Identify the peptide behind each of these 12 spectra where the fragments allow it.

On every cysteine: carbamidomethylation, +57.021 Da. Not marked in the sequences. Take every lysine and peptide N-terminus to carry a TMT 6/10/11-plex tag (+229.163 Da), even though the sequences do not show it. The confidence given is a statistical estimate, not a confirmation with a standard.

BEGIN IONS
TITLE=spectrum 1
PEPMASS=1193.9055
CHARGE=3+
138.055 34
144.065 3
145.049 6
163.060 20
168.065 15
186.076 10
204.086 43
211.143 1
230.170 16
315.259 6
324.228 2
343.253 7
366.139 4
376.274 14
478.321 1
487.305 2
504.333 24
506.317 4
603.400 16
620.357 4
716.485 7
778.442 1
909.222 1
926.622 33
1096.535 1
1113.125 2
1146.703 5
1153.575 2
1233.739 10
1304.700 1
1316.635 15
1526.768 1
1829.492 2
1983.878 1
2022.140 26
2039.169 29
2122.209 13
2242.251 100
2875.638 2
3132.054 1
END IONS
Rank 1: IYN(+1540.53)WSGYPLLVQK
P(correct): 90%
Elemental formula: C151[13C]8H249N21[15N]2O68 | Organism: Homo sapiens | Observed mass: 3578.695 Da
Peaks accounted for: 138.055 [ox HexNAc fragment] | 144.065 [ox HexNAc fragment] | 168.065 [ox HexNAc-2H2O] | 186.076 [ox HexNAc-H2O] | 204.086 [ox HexNAc] | 211.143 [int(PL)] | 230.170 [tag ion] | 315.259 [a1] | 324.228 [int(PLL)] | 343.253 [b1] | 366.139 [ox HexHexNAc] | 376.274 [y1] | 478.321 [a2] | 487.305 [y2-NH3] | 504.333 [y2] | 506.317 [b2] | 603.400 [y3] | 620.357 [b3] | 716.485 [y4] | 926.622 [y6] | 1096.535 [b7-NH3] | 1146.703 [y8] | 1233.739 [y9] | 2039.169 [Y0] | 2242.251 [Y1]

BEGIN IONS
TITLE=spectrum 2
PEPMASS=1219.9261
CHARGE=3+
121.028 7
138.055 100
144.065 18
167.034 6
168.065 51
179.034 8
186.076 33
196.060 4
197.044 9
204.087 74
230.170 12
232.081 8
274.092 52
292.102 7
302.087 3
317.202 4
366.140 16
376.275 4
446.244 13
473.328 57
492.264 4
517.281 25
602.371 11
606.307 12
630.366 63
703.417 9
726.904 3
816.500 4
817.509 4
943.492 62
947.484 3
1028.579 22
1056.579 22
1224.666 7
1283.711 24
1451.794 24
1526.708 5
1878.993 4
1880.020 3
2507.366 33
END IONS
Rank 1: SEALPTDLPAPSAPDLTEPK and O-linked sugar of composition HexNAc2Hex1NeuAc2 (+1150.402 Da), position not fixed by the fragments
P(correct): 90%
Observed mass: 3656.756 Da
Peaks accounted for: 138.055 [ox HexNAc fragment] | 144.065 [ox HexNAc fragment] | 168.065 [ox HexNAc-2H2O] | 186.076 [ox HexNAc-H2O] | 204.087 [ox HexNAc] | 230.170 [tag ion] | 274.092 [ox NeuAc-H2O] | 292.102 [ox NeuAc] | 317.202 [b1] | 366.140 [ox HexHexNAc] | 376.275 [y1] | 446.244 [b2] | 473.328 [y2] | 517.281 [b3] | 602.371 [y3] | 630.366 [b4] | 703.417 [y4] | 816.500 [y5] | 817.509 [y5 isotope] | 943.492 [b7] | 1028.579 [y7] | 1056.579 [b8] | 1224.666 [b10] | 1283.711 [y10] | 1451.794 [y12] | 2507.366 [Y0]

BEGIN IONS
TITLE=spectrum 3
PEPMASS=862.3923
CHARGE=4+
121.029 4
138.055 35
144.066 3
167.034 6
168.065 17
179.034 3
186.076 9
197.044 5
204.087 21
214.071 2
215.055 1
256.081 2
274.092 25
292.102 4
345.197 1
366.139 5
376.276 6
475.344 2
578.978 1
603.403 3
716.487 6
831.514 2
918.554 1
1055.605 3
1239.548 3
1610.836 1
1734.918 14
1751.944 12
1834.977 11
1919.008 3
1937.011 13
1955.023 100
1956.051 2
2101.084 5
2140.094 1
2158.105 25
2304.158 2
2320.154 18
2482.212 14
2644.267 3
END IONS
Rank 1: DN(+1694.60)HTHSDIQVK
P(correct): 90%
Elemental formula: C134[13C]8H230N24[15N]2O71 | Organism: Homo sapiens | Observed mass: 3445.540 Da
Peaks accounted for: 138.055 [ox HexNAc fragment] | 144.066 [ox HexNAc fragment] | 168.065 [ox HexNAc-2H2O] | 186.076 [ox HexNAc-H2O] | 204.087 [ox HexNAc] | 274.092 [ox NeuAc-H2O] | 292.102 [ox NeuAc] | 345.197 [b1] | 366.139 [ox HexHexNAc] | 376.276 [y1] | 475.344 [y2] | 603.403 [y3] | 716.487 [y4] | 831.514 [y5] | 918.554 [y6] | 1055.605 [y7] | 1751.944 [Y0] | 1955.023 [Y1] | 2101.084 [Y1+Fuc] | 2158.105 [Y2] | 2304.158 [Y2+Fuc] | 2320.154 [Y3] | 2482.212 [Y4] | 2644.267 [Y5]

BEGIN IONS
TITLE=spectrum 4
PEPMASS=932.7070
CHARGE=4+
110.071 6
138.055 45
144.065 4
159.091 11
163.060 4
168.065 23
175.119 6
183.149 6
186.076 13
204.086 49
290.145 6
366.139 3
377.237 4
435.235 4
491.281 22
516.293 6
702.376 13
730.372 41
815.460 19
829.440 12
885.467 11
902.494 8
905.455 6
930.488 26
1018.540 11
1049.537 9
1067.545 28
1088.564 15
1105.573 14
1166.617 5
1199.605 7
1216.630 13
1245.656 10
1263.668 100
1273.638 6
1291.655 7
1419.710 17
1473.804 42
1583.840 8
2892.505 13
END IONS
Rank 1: unassigned
Observed mass: 3726.799 Da

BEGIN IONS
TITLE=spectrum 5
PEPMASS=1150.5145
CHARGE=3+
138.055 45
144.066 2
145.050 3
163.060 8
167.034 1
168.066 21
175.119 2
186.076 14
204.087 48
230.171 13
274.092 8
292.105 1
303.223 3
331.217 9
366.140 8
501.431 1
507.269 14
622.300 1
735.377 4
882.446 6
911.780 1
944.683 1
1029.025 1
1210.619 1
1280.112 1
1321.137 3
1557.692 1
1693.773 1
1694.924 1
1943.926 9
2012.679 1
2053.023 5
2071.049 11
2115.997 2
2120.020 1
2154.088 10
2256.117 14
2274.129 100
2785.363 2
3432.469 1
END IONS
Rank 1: TPMTNSSIQFLDNAFR plus an N-glycan near 1378 Da; its composition is open
P(correct): 90%
Observed mass: 3448.522 Da
Peaks accounted for: 138.055 [ox HexNAc fragment] | 144.066 [ox HexNAc fragment] | 168.066 [ox HexNAc-2H2O] | 175.119 [y1] | 186.076 [ox HexNAc-H2O] | 204.087 [ox HexNAc] | 230.171 [tag ion] | 303.223 [a1] | 331.217 [b1] | 366.140 [ox HexHexNAc] | 507.269 [y4] | 622.300 [y5] | 735.377 [y6] | 882.446 [y7] | 1210.619 [y10] | 2071.049 [Y0] | 2274.129 [Y1]

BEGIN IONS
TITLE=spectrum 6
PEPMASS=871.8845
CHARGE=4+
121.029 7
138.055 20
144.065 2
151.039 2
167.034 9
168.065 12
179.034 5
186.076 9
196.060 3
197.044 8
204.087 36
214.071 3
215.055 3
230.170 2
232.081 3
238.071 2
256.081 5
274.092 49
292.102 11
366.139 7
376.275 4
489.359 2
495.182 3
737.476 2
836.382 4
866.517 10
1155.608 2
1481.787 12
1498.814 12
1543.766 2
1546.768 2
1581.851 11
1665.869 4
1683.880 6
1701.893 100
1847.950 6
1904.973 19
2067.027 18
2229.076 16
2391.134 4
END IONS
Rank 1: N(+1985.70)SSDETFLK
P(correct): 90%
Elemental formula: C136[13C]8H232N18[15N]2O77 | Organism: Homo sapiens | Observed mass: 3483.509 Da
Peaks accounted for: 138.055 [ox HexNAc fragment] | 144.065 [ox HexNAc fragment] | 168.065 [ox HexNAc-2H2O] | 186.076 [ox HexNAc-H2O] | 204.087 [ox HexNAc] | 230.170 [tag ion] | 274.092 [ox NeuAc-H2O] | 292.102 [ox NeuAc] | 366.139 [ox HexHexNAc] | 376.275 [y1] | 489.359 [y2] | 737.476 [y4] | 866.517 [y5] | 1155.608 [y8] | 1498.814 [Y0] | 1701.893 [Y1] | 1847.950 [Y1+Fuc] | 1904.973 [Y2] | 2067.027 [Y3] | 2229.076 [Y4] | 2391.134 [Y5]

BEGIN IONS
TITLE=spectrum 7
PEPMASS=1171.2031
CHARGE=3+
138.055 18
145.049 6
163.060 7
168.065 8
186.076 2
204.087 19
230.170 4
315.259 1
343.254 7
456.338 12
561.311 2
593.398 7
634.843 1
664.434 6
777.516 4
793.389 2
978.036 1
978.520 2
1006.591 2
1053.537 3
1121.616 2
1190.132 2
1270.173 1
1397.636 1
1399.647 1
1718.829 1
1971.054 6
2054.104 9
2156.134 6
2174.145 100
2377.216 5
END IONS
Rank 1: LLHALGGDDFLGMLN(+1540.53)R
P(correct): 90%
Elemental formula: C143[13C]4H240N25[15N]O69S | Organism: Homo sapiens | Observed mass: 3510.587 Da
Peaks accounted for: 138.055 [ox HexNAc fragment] | 168.065 [ox HexNAc-2H2O] | 186.076 [ox HexNAc-H2O] | 204.087 [ox HexNAc] | 230.170 [tag ion] | 315.259 [a1] | 343.254 [b1] | 456.338 [b2] | 561.311 [b9^2] | 593.398 [b3] | 634.843 [b10^2] | 664.434 [b4] | 777.516 [b5] | 1006.591 [b8] | 1121.616 [b9] | 1971.054 [Y0] | 2174.145 [Y1] | 2377.216 [Y2]

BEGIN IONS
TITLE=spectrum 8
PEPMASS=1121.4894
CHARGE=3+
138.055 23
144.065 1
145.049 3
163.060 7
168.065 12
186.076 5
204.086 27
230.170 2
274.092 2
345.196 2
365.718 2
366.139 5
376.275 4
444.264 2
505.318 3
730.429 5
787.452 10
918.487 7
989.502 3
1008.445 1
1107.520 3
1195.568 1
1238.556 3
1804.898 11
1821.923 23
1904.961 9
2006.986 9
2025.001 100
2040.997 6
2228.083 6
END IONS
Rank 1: DVN(+1540.53)CSVMGPQEK
P(correct): 90%
Elemental formula: C128[13C]8H226N20[15N]2O70S2 | Organism: Homo sapiens | Observed mass: 3361.446 Da
Peaks accounted for: 138.055 [ox HexNAc fragment] | 144.065 [ox HexNAc fragment] | 168.065 [ox HexNAc-2H2O] | 186.076 [ox HexNAc-H2O] | 204.086 [ox HexNAc] | 230.170 [tag ion] | 345.196 [b1] | 365.718 [y4^2] | 366.139 [ox HexHexNAc] | 376.275 [y1] | 444.264 [b2] | 505.318 [y2] | 730.429 [y4] | 787.452 [y5] | 918.487 [y6] | 1195.568 [Y3^2] | 1821.923 [Y0] | 2025.001 [Y1] | 2228.083 [Y2]

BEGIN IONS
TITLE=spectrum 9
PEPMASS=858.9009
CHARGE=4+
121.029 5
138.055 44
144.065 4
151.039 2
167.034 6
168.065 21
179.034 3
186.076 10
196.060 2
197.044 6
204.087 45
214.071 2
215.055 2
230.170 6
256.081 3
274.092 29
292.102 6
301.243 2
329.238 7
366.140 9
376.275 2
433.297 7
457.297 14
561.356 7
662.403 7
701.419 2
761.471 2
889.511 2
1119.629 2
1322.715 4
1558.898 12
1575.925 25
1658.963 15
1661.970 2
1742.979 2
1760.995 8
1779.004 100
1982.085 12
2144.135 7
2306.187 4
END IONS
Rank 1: VQPFNVTQGK plus an N-glycan near 1857 Da; its composition is open
P(correct): 90%
Observed mass: 3431.574 Da
Peaks accounted for: 138.055 [ox HexNAc fragment] | 144.065 [ox HexNAc fragment] | 168.065 [ox HexNAc-2H2O] | 186.076 [ox HexNAc-H2O] | 204.087 [ox HexNAc] | 230.170 [tag ion] | 274.092 [ox NeuAc-H2O] | 292.102 [ox NeuAc] | 301.243 [a1] | 329.238 [b1] | 366.140 [ox HexHexNAc] | 376.275 [y1] | 433.297 [y2] | 457.297 [b2] | 561.356 [y3] | 662.403 [y4] | 701.419 [b4] | 761.471 [y5] | 1119.629 [y8] | 1575.925 [Y0] | 1779.004 [Y1] | 1982.085 [Y2] | 2144.135 [Y3] | 2306.187 [Y4]

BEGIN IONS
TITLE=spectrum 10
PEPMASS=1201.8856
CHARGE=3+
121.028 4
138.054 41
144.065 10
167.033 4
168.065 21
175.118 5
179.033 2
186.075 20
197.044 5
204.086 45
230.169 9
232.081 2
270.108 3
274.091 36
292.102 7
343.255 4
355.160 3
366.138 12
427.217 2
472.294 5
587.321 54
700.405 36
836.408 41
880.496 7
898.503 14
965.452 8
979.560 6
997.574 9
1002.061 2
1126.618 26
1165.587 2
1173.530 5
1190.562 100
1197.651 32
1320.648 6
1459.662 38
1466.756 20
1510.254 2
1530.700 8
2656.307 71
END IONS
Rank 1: LEDLPT(+947.32)VEAPGDPQEPQNNAHR
P(correct): 90%
Elemental formula: C146[13C]4H236N35[15N]O66 | Organism: Homo sapiens | Observed mass: 3602.635 Da
Peaks accounted for: 138.054 [ox HexNAc fragment] | 144.065 [ox HexNAc fragment] | 168.065 [ox HexNAc-2H2O] | 175.118 [y1] | 186.075 [ox HexNAc-H2O] | 204.086 [ox HexNAc] | 230.169 [tag ion] | 270.108 [int(PGD)] | 274.091 [ox NeuAc-H2O] | 292.102 [ox NeuAc] | 343.255 [b1] | 355.160 [int(PQE)] | 366.138 [ox HexHexNAc] | 427.217 [int(DLPT)] | 472.294 [b2] | 587.321 [b3] | 700.405 [b4] | 836.408 [y7] | 880.496 [b6-H2O] | 898.503 [b6] | 965.452 [y8] | 979.560 [b7-H2O] | 997.574 [b7] | 1126.618 [b8] | 1173.530 [y10-NH3] | 1190.562 [y10] | 1197.651 [b9] | 1459.662 [y13] | 1466.756 [b12] | 1530.700 [y14] | 2656.307 [Y0]

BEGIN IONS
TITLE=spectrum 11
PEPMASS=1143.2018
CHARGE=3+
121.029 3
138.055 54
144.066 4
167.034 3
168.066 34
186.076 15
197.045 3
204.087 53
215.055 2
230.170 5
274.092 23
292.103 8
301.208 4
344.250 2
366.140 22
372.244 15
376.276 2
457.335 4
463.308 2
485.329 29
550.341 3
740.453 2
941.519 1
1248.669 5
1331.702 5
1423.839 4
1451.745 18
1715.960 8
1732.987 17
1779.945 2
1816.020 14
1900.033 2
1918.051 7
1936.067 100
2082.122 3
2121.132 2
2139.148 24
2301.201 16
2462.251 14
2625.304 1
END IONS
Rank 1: AAIPSALDTN(+1694.60)SSK
P(correct): 90%
Elemental formula: C134[13C]8H237N21[15N]2O72 | Organism: Homo sapiens | Observed mass: 3426.584 Da
Peaks accounted for: 138.055 [ox HexNAc fragment] | 144.066 [ox HexNAc fragment] | 168.066 [ox HexNAc-2H2O] | 186.076 [ox HexNAc-H2O] | 204.087 [ox HexNAc] | 230.170 [tag ion] | 274.092 [ox NeuAc-H2O] | 292.103 [ox NeuAc] | 301.208 [b1] | 344.250 [a2] | 366.140 [ox HexHexNAc] | 372.244 [b2] | 376.276 [y1] | 457.335 [a3] | 463.308 [y2] | 485.329 [b3] | 550.341 [y3] | 740.453 [b6] | 1248.669 [y10] | 1732.987 [Y0] | 1936.067 [Y1] | 2082.122 [Y1+Fuc] | 2139.148 [Y2] | 2301.201 [Y3] | 2625.304 [Y5]

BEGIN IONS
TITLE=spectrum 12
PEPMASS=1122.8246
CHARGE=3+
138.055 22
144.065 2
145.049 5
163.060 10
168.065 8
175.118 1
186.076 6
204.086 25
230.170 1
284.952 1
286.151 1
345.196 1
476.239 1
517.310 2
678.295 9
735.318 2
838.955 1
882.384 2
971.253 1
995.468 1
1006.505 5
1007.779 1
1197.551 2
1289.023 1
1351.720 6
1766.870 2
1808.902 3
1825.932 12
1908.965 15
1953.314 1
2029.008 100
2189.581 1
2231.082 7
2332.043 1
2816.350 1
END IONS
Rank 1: DMSDGFISN(+1540.53)LTIQR
P(correct): 90%
Elemental formula: C133[13C]4H225N22[15N]O71S | Organism: Homo sapiens | Observed mass: 3365.452 Da
Peaks accounted for: 138.055 [ox HexNAc fragment] | 144.065 [ox HexNAc fragment] | 168.065 [ox HexNAc-2H2O] | 175.118 [y1] | 186.076 [ox HexNAc-H2O] | 204.086 [ox HexNAc] | 230.170 [tag ion] | 286.151 [y2-NH3] | 345.196 [b1] | 476.239 [b2] | 517.310 [y4] | 678.295 [b4] | 735.318 [b5] | 882.384 [b6] | 995.468 [b7] | 1825.932 [Y0] | 2029.008 [Y1]

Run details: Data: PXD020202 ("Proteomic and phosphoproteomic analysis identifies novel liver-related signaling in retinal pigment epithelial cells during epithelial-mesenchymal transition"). Organism(s): Homo sapiens. The proteins were cleaved with trypsin. Mass spectrometer: Q Exactive. These are deconvoluted peaks, so an ion of higher charge, the precursor included, can appear at its 1+ m/z.